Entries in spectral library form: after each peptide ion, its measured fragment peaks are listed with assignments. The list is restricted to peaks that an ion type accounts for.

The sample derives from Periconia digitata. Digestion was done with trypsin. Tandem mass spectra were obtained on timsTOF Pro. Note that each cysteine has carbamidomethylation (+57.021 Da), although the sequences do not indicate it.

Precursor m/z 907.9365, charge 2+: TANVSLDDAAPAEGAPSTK
1) [287.128, 2] <b3>
2) [358.202, 1] <a4>
3) [386.199, 3] <b4>
4) [432.239, 7] <y4>
5) [473.231, 2] <b5>
6) [503.274, 2] <y5>
7) [560.297, 4] <y6>
8) [568.305, 2] <b6-H2O>
9) [586.314, 2] <b6>
10) [701.343, 3] <b7>
11) [816.370, 5] <b8>
12) [857.429, 35] <y9>
13) [887.399, 2] <b9>
14) [928.461, 13] <y10>
15) [940.433, 2] <b10-H2O>
16) [958.436, 9] <b10>
17) [999.502, 4] <y11>
18) [1114.523, 6] <y12>
19) [1126.537, 2] <b12>
20) [1229.557, 12] <y13>
21) [1342.633, 2] <y14>
22) [1365.599, 1] <b15-H2O>
23) [1383.616, 2] <b15>
24) [1429.651, 1] <y15>
25) [1814.860, 100] <precursor>
How sure: 0.99

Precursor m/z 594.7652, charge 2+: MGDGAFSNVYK
1) [304.092, 4] <b3>
2) [310.176, 5] <y2>
3) [361.120, 4] <b4>
4) [409.246, 6] <y3>
5) [432.148, 7] <b5>
6) [610.310, 20] <y5>
7) [757.384, 71] <y6>
8) [828.415, 12] <y7>
9) [862.353, 4] <b9-NH3>
10) [879.348, 4] <b9>
11) [885.441, 50] <y8>
12) [982.447, 5] <y9-H2O>
13) [1000.473, 44] <y9>
14) [1057.491, 100] <y10>
How sure: 0.99